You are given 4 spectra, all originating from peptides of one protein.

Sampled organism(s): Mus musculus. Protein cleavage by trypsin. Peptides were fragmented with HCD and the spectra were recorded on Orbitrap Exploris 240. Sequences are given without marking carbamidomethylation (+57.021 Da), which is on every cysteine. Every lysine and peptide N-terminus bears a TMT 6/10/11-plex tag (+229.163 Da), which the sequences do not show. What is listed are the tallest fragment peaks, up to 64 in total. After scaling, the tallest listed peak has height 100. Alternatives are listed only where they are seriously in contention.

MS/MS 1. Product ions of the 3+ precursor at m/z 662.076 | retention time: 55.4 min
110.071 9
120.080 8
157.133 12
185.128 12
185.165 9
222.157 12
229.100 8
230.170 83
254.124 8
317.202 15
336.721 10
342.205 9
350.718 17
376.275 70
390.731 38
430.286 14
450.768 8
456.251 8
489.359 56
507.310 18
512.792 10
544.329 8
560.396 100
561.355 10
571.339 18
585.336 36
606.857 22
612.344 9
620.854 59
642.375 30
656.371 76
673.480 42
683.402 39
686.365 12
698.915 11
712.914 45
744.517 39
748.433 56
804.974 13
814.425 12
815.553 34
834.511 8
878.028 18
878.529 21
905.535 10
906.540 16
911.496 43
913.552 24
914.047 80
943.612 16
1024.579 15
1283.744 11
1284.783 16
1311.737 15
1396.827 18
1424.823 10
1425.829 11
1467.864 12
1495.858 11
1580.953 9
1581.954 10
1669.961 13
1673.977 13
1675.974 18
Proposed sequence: SINRPMLQAAIALK, near certain
Annotation: 157.133 is int AI-CO, 185.128 is int AI, 229.100 is int PM, 230.170 is intact tag, 317.202 is b1, 342.205 is b4-NH3²⁺, 350.718 is b4²⁺, 376.275 is y1, 390.731 is b5-NH3²⁺, 430.286 is b2, 456.251 is b6-NH3²⁺, 489.359 is y2, 512.792 is b7-NH3²⁺, 544.329 is b3, 560.396 is y3, 585.336 is b8²⁺, 612.344 is b9-NH3²⁺, 620.854 is b9²⁺, 656.371 is b10²⁺, 673.480 is y4, 683.402 is b4-NH3, 712.914 is b11²⁺, 744.517 is y5, 748.433 is b12²⁺, 804.974 is b13²⁺, 815.553 is y6, 834.511 is y13²⁺, 911.496 is b6-NH3, 943.612 is y7, 1024.579 is b7-NH3, 1283.744 is a10, 1284.783 is y10, 1311.737 is b10, 1396.827 is a11, 1424.823 is b11, 1425.829 is b11+i, 1467.864 is a12, 1495.858 is b12

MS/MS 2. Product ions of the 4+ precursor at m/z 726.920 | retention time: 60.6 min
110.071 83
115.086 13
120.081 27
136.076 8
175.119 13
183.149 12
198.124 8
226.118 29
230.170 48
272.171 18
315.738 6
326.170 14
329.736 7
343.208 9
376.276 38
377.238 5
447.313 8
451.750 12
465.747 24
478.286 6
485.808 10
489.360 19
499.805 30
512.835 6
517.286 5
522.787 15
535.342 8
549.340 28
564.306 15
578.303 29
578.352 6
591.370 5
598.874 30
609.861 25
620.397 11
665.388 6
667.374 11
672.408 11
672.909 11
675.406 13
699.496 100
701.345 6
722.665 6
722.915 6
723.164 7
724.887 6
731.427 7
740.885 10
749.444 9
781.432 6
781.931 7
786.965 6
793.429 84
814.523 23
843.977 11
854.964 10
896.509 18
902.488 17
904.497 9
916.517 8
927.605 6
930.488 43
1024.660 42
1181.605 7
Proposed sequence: AKPNEVVFLDDFGSNLKPAR, near certain
Annotation: 120.081 is F immonium, 175.119 is y1, 230.170 is intact tag, 329.736 is b2²⁺, 343.208 is y3, 499.805 is b5²⁺, 549.340 is b6²⁺, 598.874 is b7²⁺, 609.861 is y9²⁺, 667.374 is y10²⁺, 672.408 is b8²⁺, 672.909 is b8²⁺+i, 722.665 is precursor-NH3⁴⁺, 722.915 is precursor-NH3⁴⁺+i, 723.164 is precursor-NH3⁴⁺+2i, 724.887 is y11²⁺, 781.432 is y12²⁺, 781.931 is y12²⁺+i, 843.977 is b11²⁺, 854.964 is y13²⁺, 904.497 is y14²⁺

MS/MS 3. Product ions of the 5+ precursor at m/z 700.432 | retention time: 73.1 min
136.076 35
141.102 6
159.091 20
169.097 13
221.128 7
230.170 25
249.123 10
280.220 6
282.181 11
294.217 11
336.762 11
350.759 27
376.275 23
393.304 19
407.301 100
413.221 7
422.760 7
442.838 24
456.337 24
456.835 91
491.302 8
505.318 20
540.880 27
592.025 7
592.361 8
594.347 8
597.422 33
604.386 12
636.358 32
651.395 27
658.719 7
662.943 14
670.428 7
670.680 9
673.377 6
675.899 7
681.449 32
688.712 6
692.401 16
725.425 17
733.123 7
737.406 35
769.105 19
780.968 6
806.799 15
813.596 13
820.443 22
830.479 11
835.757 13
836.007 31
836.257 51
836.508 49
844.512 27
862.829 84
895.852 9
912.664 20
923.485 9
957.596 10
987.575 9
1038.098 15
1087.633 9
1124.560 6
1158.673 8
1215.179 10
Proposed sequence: KILVPALMVTAEKDIVLRPEMSK, near certain
Annotation: 141.102 is int PA-CO, 169.097 is int PA, 230.170 is intact tag, 282.181 is int PAL, 294.217 is b1²⁺, 350.759 is b2²⁺, 376.275 is y1, 407.301 is b3²⁺, 413.221 is int PALM, 456.835 is b4²⁺, 540.880 is b6²⁺, 592.025 is y11³⁺, 592.361 is y11³⁺+i, 594.347 is y3, 597.422 is b7²⁺, 651.395 is y9²⁺, 658.719 is y13³⁺, 662.943 is b8²⁺, 692.401 is y14³⁺, 725.425 is y15³⁺, 733.123 is b14³⁺, 769.105 is y16³⁺, 806.799 is y17³⁺, 813.596 is b3, 820.443 is y5, 830.479 is y18³⁺, 862.829 is y19³⁺, 895.852 is y20³⁺, 912.664 is b4, 987.575 is y13²⁺, 1038.098 is y14²⁺, 1087.633 is y15²⁺

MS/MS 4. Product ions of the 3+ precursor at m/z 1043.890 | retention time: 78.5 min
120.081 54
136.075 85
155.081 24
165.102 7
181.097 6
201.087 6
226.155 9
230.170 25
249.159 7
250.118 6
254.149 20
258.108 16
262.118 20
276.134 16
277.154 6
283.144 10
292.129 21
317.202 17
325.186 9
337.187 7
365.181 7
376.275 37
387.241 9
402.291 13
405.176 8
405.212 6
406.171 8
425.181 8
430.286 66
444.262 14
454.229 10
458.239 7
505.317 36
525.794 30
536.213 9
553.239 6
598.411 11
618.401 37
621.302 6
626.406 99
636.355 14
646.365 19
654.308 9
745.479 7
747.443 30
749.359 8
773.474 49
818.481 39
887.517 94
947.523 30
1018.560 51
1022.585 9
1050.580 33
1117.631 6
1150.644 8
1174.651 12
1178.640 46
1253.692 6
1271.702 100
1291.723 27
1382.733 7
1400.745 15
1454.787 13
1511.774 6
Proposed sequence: SIPVFNYQLYFQEPGVAEAELEK, near certain
Annotation: 120.081 is F immonium, 136.075 is Y immonium, 155.081 is int PG, 201.087 is int AE, 230.170 is intact tag, 249.159 is int LY-CO, 254.149 is int PGV, 258.108 is int QE, 262.118 is int FN, 276.134 is int FQ, 277.154 is int LY, 292.129 is int YQ, 317.202 is b1, 325.186 is int PGVA, 376.275 is y1, 402.291 is a2, 405.176 is int FQE, 405.212 is int YQL, 406.171 is int NYQ, 425.181 is int FNY, 430.286 is b2, 454.229 is int PGVAE, 458.239 is int PVFN, 505.317 is y2, 553.239 is int FNYQ, 598.411 is a4, 618.401 is y3, 621.302 is int PVFNY, 626.406 is b4, 636.355 is y10²⁺, 745.479 is a5, 747.443 is y4, 749.359 is int PVFNYQ, 773.474 is b5, 818.481 is y5, 887.517 is b6, 947.523 is y6, 1018.560 is y7, 1022.585 is a7, 1050.580 is b7, 1117.631 is y8, 1150.644 is a8, 1174.651 is y9, 1178.640 is b8, 1253.692 is y10-H2O, 1271.702 is y10, 1291.723 is b9, 1382.733 is y11-H2O, 1400.745 is y11, 1454.787 is b10, 1511.774 is y12-NH3

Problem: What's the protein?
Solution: Bifunctional epoxide hydrolase 2 (Ephx2, P34914).

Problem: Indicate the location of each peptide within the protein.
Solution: SINRPMLQAAIALK (100-113), AKPNEVVFLDDFGSNLKPAR (175-194), SIPVFNYQLYFQEPGVAEAELEK (375-397), KILVPALMVTAEKDIVLRPEMSK (482-504).

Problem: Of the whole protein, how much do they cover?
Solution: 80 out of 554 residues (14%).